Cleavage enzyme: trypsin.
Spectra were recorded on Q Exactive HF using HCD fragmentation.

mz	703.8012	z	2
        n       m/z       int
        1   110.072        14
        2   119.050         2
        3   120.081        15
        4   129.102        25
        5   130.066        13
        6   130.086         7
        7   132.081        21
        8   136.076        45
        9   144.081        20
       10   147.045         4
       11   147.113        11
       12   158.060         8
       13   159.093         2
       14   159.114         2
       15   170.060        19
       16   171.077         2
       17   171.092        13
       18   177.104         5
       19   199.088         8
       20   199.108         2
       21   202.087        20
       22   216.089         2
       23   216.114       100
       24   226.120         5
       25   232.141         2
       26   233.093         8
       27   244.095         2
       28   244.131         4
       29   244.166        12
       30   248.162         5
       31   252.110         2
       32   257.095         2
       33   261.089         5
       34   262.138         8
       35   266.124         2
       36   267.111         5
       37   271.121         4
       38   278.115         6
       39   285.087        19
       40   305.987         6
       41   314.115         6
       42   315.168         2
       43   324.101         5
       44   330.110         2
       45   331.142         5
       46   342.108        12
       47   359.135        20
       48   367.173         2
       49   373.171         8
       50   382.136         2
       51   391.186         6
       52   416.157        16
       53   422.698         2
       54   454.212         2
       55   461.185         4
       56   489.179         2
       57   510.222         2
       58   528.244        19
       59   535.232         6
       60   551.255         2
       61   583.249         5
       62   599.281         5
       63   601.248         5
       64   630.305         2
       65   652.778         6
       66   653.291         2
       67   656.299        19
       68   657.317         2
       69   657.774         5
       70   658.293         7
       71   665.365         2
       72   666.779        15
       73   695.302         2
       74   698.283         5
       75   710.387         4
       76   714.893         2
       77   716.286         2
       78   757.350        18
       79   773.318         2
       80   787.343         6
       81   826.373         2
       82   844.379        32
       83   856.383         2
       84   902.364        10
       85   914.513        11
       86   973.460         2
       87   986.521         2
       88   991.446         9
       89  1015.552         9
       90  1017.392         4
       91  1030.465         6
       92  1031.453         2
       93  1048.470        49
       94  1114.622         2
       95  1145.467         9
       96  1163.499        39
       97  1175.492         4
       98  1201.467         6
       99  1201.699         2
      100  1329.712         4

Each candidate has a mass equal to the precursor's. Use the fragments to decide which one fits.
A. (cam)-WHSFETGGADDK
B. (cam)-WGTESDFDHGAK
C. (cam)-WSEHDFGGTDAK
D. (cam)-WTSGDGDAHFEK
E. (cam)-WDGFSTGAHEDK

Chosen: E ((cam)-WDGFSTGAHEDK). How many b and y ions does each candidate match? 5 for A, 2 for B, 3 for C, 2 for D and 15 for E.

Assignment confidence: fairly high, 85%
Peak annotations:
* 216.114 = a1+
* 1048.470 = y10+
* 1163.499 = y11+
* 844.379 = y8+
* 129.102 = y1-H2O+
* 359.135 = b2+
* 656.299 = y6+
* 528.244 = y4+
* 757.350 = y7+
* 416.157 = b3+
* 120.081 = immonium F
* 110.072 = immonium H
* 147.113 = y1+
* 991.446 = y9+
* 1145.467 = b10+
* 262.138 = y2+
* 373.171 = y3-H2O+
* 130.086 = y1-NH3+
* 391.186 = y3+
* 1030.465 = y10-H2O+
* 267.111 = HE internal
* 331.142 = a2+
* 599.281 = y5+
* 244.131 = y2-H2O+
* 382.136 = HED internal
* 826.373 = y8-H2O+
* 367.173 = TGAH internal
* 1031.453 = y10-NH3+
* 422.698 = y8++
* 159.093 = immonium W
* 266.124 = GAH internal